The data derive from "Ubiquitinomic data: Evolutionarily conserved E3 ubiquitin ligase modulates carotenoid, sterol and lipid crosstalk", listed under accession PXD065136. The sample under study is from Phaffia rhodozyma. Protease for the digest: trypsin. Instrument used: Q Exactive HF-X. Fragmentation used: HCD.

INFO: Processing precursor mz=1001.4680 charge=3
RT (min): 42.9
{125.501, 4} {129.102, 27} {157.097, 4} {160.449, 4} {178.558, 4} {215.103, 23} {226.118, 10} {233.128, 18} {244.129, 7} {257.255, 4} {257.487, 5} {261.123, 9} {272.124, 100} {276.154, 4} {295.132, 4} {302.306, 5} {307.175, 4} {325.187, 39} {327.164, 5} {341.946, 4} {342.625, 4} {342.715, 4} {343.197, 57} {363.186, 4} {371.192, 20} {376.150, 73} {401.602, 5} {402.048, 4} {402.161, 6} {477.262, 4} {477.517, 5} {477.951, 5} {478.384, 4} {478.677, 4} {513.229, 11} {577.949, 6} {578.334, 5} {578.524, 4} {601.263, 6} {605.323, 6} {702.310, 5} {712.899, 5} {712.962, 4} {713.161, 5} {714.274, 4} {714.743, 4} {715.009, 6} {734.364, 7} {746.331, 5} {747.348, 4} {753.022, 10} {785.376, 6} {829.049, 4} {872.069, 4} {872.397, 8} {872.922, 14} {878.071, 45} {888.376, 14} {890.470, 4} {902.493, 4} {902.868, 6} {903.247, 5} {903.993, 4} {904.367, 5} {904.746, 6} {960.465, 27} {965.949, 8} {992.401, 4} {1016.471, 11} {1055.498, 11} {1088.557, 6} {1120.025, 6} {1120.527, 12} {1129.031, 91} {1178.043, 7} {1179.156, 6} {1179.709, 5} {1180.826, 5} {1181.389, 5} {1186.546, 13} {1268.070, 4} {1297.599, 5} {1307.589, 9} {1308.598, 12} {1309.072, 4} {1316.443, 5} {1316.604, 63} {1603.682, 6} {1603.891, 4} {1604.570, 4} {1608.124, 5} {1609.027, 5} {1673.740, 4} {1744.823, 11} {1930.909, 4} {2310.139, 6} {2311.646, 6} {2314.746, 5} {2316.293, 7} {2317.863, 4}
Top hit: VDGVPYDPQTGEPTSQNEKPEEK[GG]SKE [high]
Elemental formula: C126H196N34O51
Monoisotopic mass: 3001.3789 Da
Precursor mass error: +1.1 ppm
Bonds covered: 15 of 25
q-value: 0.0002
Source protein: Phox/Bem1p (A0A0F7SRK4)
Species: Phaffia rhodozyma
Observed mass: 3001.382 Da
Matched peaks: 129.102 [internal-GV-CO] | 157.097 [internal-GV] | 215.103 [b2+] | 226.118 [internal-PQ] | 233.128 [internal-PY-CO] | 244.129 [a3+] | 261.123 [internal-PY] | 272.124 [b3+] | 276.154 [y2+] | 327.164 [internal-PQT] | 343.197 [a4+] | 363.186 [y3+] | 371.192 [b4+] | 376.150 [internal-PYD] | 513.229 [internal-PQTGE] | 601.263 [internal-PYDPQ] | 605.323 [y4+] | 702.310 [internal-PYDPQT] | 734.364 [y5+] | 746.331 [b7+] | 872.922 [y14++] | 960.465 [y7+] | 965.949 [y16++] | 1016.471 [y17++] | 1088.557 [y8+] | 1120.025 [y19-H2O++] | 1120.527 [y19-NH3++] | 1129.031 [y19++] | 1178.043 [y20-NH3++] | 1186.546 [y20++] | 1268.070 [y21++] | 1307.589 [y22-H2O++] | 1316.604 [y22++] | 1744.823 [y14+] | 1930.909 [y16+]